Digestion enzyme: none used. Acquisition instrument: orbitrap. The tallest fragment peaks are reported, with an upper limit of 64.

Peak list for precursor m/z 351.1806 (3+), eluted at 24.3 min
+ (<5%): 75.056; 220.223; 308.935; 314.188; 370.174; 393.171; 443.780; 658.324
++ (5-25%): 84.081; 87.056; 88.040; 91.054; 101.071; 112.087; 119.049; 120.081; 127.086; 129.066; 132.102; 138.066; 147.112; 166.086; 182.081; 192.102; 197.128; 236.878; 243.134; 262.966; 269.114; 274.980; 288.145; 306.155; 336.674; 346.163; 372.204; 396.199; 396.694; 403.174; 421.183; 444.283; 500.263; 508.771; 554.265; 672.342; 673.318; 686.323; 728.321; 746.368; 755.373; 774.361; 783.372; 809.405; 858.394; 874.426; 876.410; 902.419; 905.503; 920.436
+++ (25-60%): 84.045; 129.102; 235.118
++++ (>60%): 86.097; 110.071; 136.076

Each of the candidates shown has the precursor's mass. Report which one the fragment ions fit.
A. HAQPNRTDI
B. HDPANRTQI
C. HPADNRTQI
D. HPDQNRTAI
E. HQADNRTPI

HPADNRTQI, candidate C. Matching the b and y ions to the spectrum gives 2 for A, 5 for B, 8 for C, 3 for D and 2 for E.

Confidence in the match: 0.99
Explained peaks:
ion	m/z
y(1) +I	132.102
y(6)	746.368
b(2) +HP	235.118
b(3) +A	306.155
b(4) +D	421.183
b(6)²⁺ +NR	346.163
b(7)²⁺ +T	396.694
b(8) +Q	920.436
y(2)-NH3	243.134
b(3)-H2O	288.145
b(4)-H2O	403.174
b(6)-H2O	673.318
b(7)-H2O	774.361
b(8)-H2O	902.419
int. PADNR	554.265
imm. Q-NH3	84.045
imm. L/I	86.097
imm. N	87.056
imm. D	88.040
imm. Q	101.071
imm. H	110.071
imm. R-NH3	112.087